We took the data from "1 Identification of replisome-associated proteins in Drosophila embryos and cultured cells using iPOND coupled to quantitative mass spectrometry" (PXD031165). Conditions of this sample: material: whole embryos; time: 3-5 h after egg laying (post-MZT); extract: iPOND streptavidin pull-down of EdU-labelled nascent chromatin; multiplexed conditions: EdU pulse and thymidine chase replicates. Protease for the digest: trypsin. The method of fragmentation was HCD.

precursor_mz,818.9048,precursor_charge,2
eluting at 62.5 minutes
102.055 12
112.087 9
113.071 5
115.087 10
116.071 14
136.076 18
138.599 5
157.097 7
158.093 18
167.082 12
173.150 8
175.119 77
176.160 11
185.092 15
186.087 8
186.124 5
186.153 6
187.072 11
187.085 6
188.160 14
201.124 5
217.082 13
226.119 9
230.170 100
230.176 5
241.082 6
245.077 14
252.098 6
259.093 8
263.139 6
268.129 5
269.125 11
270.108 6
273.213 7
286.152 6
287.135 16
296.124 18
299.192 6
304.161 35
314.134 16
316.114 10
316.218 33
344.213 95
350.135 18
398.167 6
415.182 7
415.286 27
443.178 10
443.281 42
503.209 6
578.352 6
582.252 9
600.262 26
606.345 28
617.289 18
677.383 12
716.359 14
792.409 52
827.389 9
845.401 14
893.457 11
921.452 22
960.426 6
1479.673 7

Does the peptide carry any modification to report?
Yes. Modification entry: a TMT 6/10/11-plex tag on the N-terminus.

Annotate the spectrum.
- y1 +R, 175.119
- y2 +E, 304.161
- y5 +PSE, 617.289
- y6 +V, 716.359
- y7 +E, 845.401
- y8 +D, 960.426
- b1 +(tmt)-N, 344.213
- b2 +V, 443.281
- b3 +Y, 606.345
- b4 +A, 677.383
- b5 +D, 792.409
- b6 +E, 921.452
- y1-NH3, 158.093
- y2-H2O, 286.152
- y2-NH3, 287.135
- y4-NH3, 503.209
- y5-NH3, 600.262
- y7-H2O, 827.389
- a1, 316.218
- a2, 415.286
- a3, 578.352
- a6, 893.457
- internal PS-CO, 157.097
- internal PS-H2O, 167.082
- internal PS, 185.092
- internal AD, 187.072
- internal SE, 217.082
- internal EE-H2O, 241.082
- internal DE, 245.077
- internal EE, 259.093
- internal VY, 263.139
- internal PSE-H2O, 296.124
- internal PSE, 314.134
- internal ADE, 316.114
- internal YAD, 350.135
- internal ADEV, 415.182
- internal PSEE, 443.178
- imm(E), 102.055
- imm(R-NH3), 112.087
- imm(Y), 136.076
- intact tag, 230.170

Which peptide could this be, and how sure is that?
{"(tmt)-NVYADEVPSEER": "99%"}